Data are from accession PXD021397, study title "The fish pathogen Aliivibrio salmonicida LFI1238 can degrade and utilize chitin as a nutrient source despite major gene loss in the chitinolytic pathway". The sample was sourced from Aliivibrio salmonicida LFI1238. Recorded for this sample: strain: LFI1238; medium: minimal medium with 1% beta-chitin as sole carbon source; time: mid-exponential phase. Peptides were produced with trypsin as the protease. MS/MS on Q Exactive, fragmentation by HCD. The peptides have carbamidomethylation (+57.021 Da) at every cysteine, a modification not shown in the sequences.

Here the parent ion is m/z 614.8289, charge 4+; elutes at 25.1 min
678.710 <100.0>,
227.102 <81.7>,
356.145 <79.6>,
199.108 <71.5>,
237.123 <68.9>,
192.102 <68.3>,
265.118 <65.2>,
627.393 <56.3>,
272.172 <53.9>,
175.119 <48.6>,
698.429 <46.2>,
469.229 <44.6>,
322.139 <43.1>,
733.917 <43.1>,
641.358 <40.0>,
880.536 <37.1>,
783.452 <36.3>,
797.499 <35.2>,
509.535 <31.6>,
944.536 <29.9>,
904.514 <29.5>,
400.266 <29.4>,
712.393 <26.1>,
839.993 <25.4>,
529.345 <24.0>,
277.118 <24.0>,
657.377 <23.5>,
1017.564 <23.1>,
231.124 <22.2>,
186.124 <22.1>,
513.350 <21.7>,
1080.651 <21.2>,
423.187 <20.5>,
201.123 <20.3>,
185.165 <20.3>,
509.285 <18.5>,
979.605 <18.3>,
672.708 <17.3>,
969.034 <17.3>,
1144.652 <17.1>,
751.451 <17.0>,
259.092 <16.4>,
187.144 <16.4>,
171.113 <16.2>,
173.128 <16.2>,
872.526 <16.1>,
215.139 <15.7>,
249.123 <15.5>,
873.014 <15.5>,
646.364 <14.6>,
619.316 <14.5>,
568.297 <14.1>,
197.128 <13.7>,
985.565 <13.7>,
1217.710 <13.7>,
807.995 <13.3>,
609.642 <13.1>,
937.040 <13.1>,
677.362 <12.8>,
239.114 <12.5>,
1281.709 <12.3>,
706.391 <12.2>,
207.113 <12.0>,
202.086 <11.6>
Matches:
* SAYTPEELVGKHTVM[+15.9949]VANLKPR [confident]
Calculated monoisotopic mass: 2455.2893 Da | Error: -1.2 ppm | Matched intensity: 78% | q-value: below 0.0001 | Neutral mass: 2455.286 Da | Residues the ladder does not order: S1-Y3, G10-K11, T13-V14
Fragment ions:
mz,ion
171.113,int(VA)
173.128,int(TV-CO)
175.119,y1
186.124,int(GK)
199.108,int(TP)
201.123,int(TV)
227.102,int(PE)
237.123,int(YT-CO)
239.114,int(HT)
259.092,int(EE)
265.118,int(YT)
272.172,y2
322.139,b3
356.145,int(PEE)
400.266,y3
423.187,b4
469.229,int(PEEL)
513.350,y4
568.297,int(PEELV)
627.393,y5
641.358,y11(2+)
646.364,y17(3+)
678.710,y18(3+)
698.429,y6
712.393,y19(3+)
733.917,y13(2+)
751.451,y14-CH4SO(2+)
783.452,y14(2+)
797.499,y7
807.995,y15-CH4SO(2+)
839.993,y15(2+)
880.536,y8-CH4SO
904.514,y16(2+)
937.040,y17-CH4SO(2+)
944.536,y8
969.034,y17(2+)
979.605,y9-CH4SO
985.565,y18-CH4SO(2+)
1017.564,y18(2+)
1080.651,y10-CH4SO
1144.652,y10
1217.710,y11-CH4SO
1281.709,y11